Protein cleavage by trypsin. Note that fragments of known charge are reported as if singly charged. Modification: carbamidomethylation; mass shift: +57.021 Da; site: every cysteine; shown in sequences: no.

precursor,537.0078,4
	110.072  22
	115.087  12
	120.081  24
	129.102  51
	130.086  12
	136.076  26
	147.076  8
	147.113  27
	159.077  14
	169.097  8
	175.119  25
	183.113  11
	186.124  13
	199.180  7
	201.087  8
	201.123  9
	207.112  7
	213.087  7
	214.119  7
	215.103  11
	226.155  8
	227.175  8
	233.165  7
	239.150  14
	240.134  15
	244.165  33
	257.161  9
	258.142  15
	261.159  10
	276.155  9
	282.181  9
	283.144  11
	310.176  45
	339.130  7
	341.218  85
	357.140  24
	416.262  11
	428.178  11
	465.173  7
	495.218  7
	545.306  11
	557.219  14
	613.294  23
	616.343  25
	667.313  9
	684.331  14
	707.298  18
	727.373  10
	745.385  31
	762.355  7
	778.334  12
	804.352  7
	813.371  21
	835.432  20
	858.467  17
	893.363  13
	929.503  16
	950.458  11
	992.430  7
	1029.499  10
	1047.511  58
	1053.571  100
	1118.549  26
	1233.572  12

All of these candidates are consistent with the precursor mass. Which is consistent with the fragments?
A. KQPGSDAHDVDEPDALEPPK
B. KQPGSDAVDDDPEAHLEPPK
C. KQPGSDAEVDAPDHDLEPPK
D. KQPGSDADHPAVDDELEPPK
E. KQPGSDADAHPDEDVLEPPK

Chosen: C (KQPGSDAEVDAPDHDLEPPK). Looking at matched b and y ions, we get 6 for A, 6 for B, 12 for C, 6 for D and 6 for E.

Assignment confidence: almost certain, 99%
What each peak is: {"110.07": "imm. H", "120.08": "b2-H2O^2", "129.10": "y1-H2O", "130.09": "y1-NH3", "147.11": "y1", "169.10": "b3-NH3^2", "226.16": "y2-H2O", "239.15": "b2-H2O", "240.13": "b2-NH3", "244.17": "y2", "257.16": "b2", "283.14": "internal QPG", "341.22": "y3", "357.14": "internal PGSD", "428.18": "internal PGSDA", "465.17": "internal PDHD", "495.22": "internal HDLE", "557.22": "internal PGSDAE", "613.29": "b6", "684.33": "b7", "707.30": "internal PDHDLE", "813.37": "b8", "835.43": "y7", "950.46": "y8", "1029.50": "y9-H2O", "1047.51": "y9", "1118.55": "y10", "1233.57": "y11"}